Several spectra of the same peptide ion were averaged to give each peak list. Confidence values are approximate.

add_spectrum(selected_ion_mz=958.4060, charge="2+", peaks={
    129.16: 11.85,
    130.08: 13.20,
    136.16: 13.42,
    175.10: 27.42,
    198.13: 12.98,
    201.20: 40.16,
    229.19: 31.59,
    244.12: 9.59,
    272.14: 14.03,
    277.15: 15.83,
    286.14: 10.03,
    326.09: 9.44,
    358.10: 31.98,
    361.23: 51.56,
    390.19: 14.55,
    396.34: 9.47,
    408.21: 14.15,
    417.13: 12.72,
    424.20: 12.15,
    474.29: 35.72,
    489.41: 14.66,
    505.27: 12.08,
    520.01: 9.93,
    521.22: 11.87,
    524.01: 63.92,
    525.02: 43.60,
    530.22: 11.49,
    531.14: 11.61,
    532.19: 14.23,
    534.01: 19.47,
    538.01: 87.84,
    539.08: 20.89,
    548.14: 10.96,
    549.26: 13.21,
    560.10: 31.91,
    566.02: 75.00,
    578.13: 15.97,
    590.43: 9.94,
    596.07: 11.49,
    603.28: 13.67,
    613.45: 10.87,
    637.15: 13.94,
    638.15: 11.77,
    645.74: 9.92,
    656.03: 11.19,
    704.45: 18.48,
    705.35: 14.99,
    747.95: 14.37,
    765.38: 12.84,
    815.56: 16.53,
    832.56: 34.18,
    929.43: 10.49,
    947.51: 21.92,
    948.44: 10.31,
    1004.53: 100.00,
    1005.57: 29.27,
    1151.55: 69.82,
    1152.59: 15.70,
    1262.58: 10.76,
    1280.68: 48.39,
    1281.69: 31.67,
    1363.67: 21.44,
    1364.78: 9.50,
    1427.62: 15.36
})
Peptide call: DLEMM(+15.99)EFGDQTEIGER
Posterior probability: 0.75
Other contenders: DLEM(+15.99)MEFGDQTEIGER, probability 0.20
The peaks do not settle the modification site.
Ion assignments under the best match: 175.10 y(1); 201.20 a(2); 229.19 b(2); 286.14 y(2)-H2O; 358.10 b(3); 361.23 y(3); 474.29 y(4); 489.41 b(4); 603.28 y(5); 704.45 y(6); 765.38 b(6); 832.56 y(7); 947.51 y(8); 948.44 y(8) M+1; 1004.53 y(9); 1005.57 y(9) M+1; 1151.55 y(10); 1152.59 y(10) M+1; 1262.58 y(11)-H2O; 1280.68 y(11); 1281.69 y(11) M+1; 1427.62 y(12)

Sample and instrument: The sample is from Zea mays. These are HCD spectra. MS2 resolution: low (0.5 m/z tolerance).